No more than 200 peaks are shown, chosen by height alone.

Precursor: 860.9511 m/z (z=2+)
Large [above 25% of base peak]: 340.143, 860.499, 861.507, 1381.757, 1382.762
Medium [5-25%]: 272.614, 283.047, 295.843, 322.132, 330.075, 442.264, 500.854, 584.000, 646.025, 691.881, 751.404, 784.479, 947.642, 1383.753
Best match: MAHPATVNDWVRPVK
Confidence: weak
Precursor neutral mass: 1719.888 Da
Peaks accounted for: b3-H2O at 322.13; b3 at 340.14; y13-NH3^2 at 751.40; y6 at 784.48; y12 at 1381.76; y12 M+1 at 1382.76

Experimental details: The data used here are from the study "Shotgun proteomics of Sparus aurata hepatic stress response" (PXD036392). The sample was obtained from Sparus aurata. Sample details: material: liver; trial: hypoxia; time: 48 h. Digestion enzyme: trypsin. Data were collected on Q Exactive.